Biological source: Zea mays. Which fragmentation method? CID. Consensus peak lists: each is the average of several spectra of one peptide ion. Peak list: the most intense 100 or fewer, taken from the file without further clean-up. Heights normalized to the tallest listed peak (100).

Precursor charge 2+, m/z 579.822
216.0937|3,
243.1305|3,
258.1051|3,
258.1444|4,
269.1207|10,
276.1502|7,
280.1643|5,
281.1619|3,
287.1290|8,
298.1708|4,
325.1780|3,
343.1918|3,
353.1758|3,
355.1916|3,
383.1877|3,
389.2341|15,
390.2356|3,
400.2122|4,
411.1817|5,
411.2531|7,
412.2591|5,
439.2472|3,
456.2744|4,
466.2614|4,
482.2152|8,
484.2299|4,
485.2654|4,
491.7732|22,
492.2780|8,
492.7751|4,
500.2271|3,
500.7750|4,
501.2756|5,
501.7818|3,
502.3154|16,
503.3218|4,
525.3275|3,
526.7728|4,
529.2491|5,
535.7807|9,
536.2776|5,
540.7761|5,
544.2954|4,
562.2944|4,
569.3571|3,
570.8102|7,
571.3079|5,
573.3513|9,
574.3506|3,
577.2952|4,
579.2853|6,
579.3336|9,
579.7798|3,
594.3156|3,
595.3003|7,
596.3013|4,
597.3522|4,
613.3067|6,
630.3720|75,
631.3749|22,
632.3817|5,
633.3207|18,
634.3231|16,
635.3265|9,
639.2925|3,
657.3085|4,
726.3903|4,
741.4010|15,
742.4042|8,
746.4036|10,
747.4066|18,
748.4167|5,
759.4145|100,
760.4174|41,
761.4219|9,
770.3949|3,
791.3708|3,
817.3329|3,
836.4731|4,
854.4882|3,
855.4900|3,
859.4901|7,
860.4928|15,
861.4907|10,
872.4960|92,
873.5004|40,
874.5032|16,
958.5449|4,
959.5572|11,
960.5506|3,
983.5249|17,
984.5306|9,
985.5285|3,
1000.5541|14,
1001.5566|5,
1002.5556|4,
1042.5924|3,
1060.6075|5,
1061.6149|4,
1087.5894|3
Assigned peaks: 276.1502 y2 +EK | 389.2341 y3 +L | 502.3154 y4 +L | 573.3513 y5 +A | 630.3720 y6 +G | 759.4145 y7 +E | 872.4960 y8 +L | 1000.5541 y9 +Q | 500.7750 y9++ | 1087.5894 y10 +S | 544.2954 y10++ | 287.1290 b3 +ASQ | 400.2122 b4 +L | 529.2491 b5 +E | 657.3085 b7 +GA | 770.3949 b8 +L | 258.1444 y2-H2O | 741.4010 y7-H2O | 854.4882 y8-H2O | 983.5249 y9-NH3 | 491.7732 y9-H2O++ | 535.7807 y10-NH3++ | 269.1207 b3-H2O | 383.1877 b4-NH3 | 639.2925 b7-H2O | 742.4042 a8 | 570.8102 parent-H2O++ | 216.0937 int(SQ) | 243.1305 int(LE) | 258.1051 int(EGA) | 390.2356 y3 M+1 | 492.2780 y9-H2O++ M+1 | 492.7751 y9-H2O++ M+2 | 501.2756 y9++ M+1 | 501.7818 y9++ M+2 | 503.3218 y4 M+1 | 536.2776 y10-NH3++ M+1 | 571.3079 parent-H2O++ M+1 | 574.3506 y5 M+1 | 631.3749 y6 M+1 | 632.3817 y6 M+2 | 760.4174 y7 M+1 | 761.4219 y7 M+2 | 855.4900 y8-H2O M+1 | 873.5004 y8 M+1 | 874.5032 y8 M+2 | 984.5306 y9-NH3 M+1 | 985.5285 y9-NH3 M+2 | 1001.5566 y9 M+1 | 1002.5556 y9 M+2
Proposed peptide: ASQLEGALLEK
Assignment confidence: high
PTMs: none
Monoisotopic mass: 1157.6292 Da
Matched intensity: 70%
Order taken from the database: E10-K11